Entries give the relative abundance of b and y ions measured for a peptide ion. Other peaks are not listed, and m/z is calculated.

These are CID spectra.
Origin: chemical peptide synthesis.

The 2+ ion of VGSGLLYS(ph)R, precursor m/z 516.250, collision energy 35
m=244.129 h=3 b3
m=342.117 h=2 y2
m=414.235 h=7 b5
m=438.205 h=4 y7^2
m=466.716 h=100 y8^2
m=505.181 h=5 y3
m=527.319 h=4 b6
m=618.265 h=10 y4
m=690.382 h=2 b7
m=731.349 h=2 y5
m=788.370 h=2 y6
m=875.402 h=2 y7
m=932.424 h=2 y8

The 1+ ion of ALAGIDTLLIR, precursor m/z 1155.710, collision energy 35
m=401.287 h=2 y3
m=426.271 h=1 b5
m=514.371 h=5 y4
m=541.298 h=1 b6
m=615.419 h=100 y5
m=642.346 h=5 b7
m=730.446 h=4 y6
m=755.430 h=10 b8
m=868.514 h=6 b9
m=900.551 h=5 y8
m=971.588 h=10 y9
m=981.598 h=2 b10
m=1084.672 h=1 y10

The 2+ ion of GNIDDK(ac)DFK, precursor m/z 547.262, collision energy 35
m=172.072 h=15 b2
m=285.156 h=15 b3
m=294.181 h=18 y2
m=400.183 h=6 b4
m=400.675 h=1 b7^2
m=405.187 h=1 y6^2
m=409.208 h=13 y3
m=461.729 h=31 y7^2
m=515.210 h=8 b5
m=518.751 h=11 y8^2
m=579.314 h=15 y4
m=685.315 h=4 b6
m=694.341 h=32 y5
m=800.342 h=13 b7
m=809.368 h=100 y6
m=922.452 h=32 y7
m=947.411 h=7 b8

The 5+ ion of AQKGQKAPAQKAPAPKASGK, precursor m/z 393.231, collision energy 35
m=200.103 h=12 b2
m=245.653 h=3 y5^2
m=252.485 h=7 y8^3
m=257.143 h=3 b5^2
m=270.492 h=4 b8^3
m=276.164 h=14 y9^3
m=291.166 h=3 y3
m=294.179 h=24 y6^2
m=318.863 h=19 y10^3
m=321.190 h=7 b6^2
m=328.198 h=4 b3
m=329.698 h=7 y7^2
m=336.858 h=14 b10^3
m=356.709 h=14 b7^2
m=361.549 h=3 y11^3
m=362.203 h=9 y4
m=378.224 h=100 y8^2
m=379.556 h=30 b11^3
m=385.219 h=9 b4
m=403.235 h=16 b12^3
m=405.235 h=14 b8^2
m=413.743 h=26 y9^2
m=417.579 h=45 y13^3
m=435.586 h=20 b13^3
m=440.754 h=8 b9^2
m=441.258 h=43 y14^3
m=459.265 h=100 b14^3
m=477.790 h=32 y10^2
m=483.956 h=12 y15^3
m=490.298 h=15 y5
m=491.616 h=12 b15^3
m=504.783 h=19 b10^2
m=513.278 h=18 b5
m=526.642 h=3 y16^3
m=534.314 h=4 b16^3
m=541.819 h=4 y11^2
m=545.649 h=5 y17^3
m=568.830 h=11 b11^2
m=577.338 h=4 y12^2
m=587.351 h=18 y6
m=588.348 h=9 y18^3
m=604.349 h=5 b12^2
m=625.864 h=7 y13^2
m=641.373 h=4 b6
m=658.388 h=3 y7
m=661.383 h=3 y14^2
m=688.394 h=1 b14^2
m=712.410 h=1 b7
m=755.441 h=4 y8
m=809.463 h=3 b8

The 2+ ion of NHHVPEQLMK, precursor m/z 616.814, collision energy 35
m=252.109 h=47 b2
m=278.153 h=3 y2
m=373.199 h=2 y6^2
m=389.168 h=12 b3
m=391.237 h=3 y3
m=421.699 h=1 b7^2
m=478.241 h=8 b8^2
m=488.236 h=31 b4
m=491.263 h=18 y8^2
m=519.296 h=6 y4
m=543.761 h=5 b9^2
m=559.792 h=21 y9^2
m=585.289 h=19 b5
m=648.339 h=2 y5
m=714.332 h=3 b6
m=745.391 h=69 y6
m=842.390 h=3 b7
m=844.460 h=34 y7
m=955.474 h=6 b8
m=981.519 h=100 y8
m=1086.515 h=7 b9

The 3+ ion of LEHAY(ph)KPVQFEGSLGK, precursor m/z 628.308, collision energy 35
m=380.193 h=21 b3
m=451.230 h=11 b4
m=461.272 h=16 y5
m=509.742 h=21 b8^2
m=531.285 h=5 y10^2
m=590.314 h=21 y6
m=595.332 h=11 y11^2
m=711.826 h=5 b11^2
m=716.847 h=47 y12^2
m=737.383 h=26 y7
m=752.366 h=100 y13^2
m=783.853 h=5 b13^2
m=820.895 h=74 y14^2
m=822.355 h=16 b6
m=865.441 h=16 y8
m=868.906 h=11 b15^2
m=1018.476 h=5 b8
m=1061.563 h=11 y10

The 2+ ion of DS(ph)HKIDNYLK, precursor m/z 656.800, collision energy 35
m=260.197 h=4 y2
m=423.260 h=2 y3
m=445.674 h=1 b7^2
m=515.788 h=26 y8^2
m=527.206 h=2 b8^2
m=537.303 h=17 y4
m=548.186 h=5 b4
m=583.748 h=2 b9^2
m=599.287 h=100 y9^2
m=765.414 h=12 y6
m=776.297 h=4 b6
m=893.509 h=10 y7
m=1166.488 h=2 b9